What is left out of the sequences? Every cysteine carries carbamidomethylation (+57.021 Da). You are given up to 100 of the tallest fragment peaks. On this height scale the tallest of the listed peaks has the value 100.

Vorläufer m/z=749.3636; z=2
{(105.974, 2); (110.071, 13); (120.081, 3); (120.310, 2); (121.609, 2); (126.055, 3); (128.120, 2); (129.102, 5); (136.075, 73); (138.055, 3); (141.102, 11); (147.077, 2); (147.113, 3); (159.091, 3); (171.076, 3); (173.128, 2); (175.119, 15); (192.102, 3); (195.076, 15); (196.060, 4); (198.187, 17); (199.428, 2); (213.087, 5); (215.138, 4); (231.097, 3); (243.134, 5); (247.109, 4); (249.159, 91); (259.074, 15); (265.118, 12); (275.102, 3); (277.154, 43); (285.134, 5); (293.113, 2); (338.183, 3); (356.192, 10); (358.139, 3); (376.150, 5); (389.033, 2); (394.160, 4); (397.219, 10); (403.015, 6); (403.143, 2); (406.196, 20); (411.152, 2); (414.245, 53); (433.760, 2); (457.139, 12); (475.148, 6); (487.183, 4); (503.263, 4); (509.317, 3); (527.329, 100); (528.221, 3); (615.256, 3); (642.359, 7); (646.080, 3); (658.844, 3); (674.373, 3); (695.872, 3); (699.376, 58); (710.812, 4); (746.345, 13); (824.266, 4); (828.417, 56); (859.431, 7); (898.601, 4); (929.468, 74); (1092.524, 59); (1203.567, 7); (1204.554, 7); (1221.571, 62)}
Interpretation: YLEYTEGDIPAAR
Certainty: very high
Formula: C67H100N16O23; Calculated monoisotopic mass: 1496.7147 Da; Precursor error: -1.4 ppm; Bond coverage: 9 of 12; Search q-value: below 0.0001
Explained peaks: 175.12 [y(1)] | 414.25 [y(4)] | 527.33 [y(5)] | 642.36 [y(6)] | 699.38 [y(7)] | 828.42 [y(8)] | 929.47 [y(9)] | 1092.52 [y(10)] | 1221.57 [y(11)] | 277.15 [b(2)] | 406.20 [b(3)] | 397.22 [y(4)-NH3] | 1203.57 [y(11)-H2O] | 1204.55 [y(11)-NH3] | 249.16 [a(2)] | 213.09 [int TE-H2O] | 215.14 [int LE-CO] | 231.10 [int TE] | 243.13 [int LE] | 247.11 [int YT-H2O] | 265.12 [int YT] | 275.10 [int EY-H2O] | 293.11 [int EY] | 376.15 [int EYT-H2O] | 394.16 [int EYT] | 403.14 [int TEGD] | 136.08 [imm. Y]

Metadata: Sample: Schistosoma mansoni. The sample: material: esophageal fragment of adult worm; time: adult, 45 days after mouse infection. The protease here was trypsin. The measurements were made on Q Exactive HF.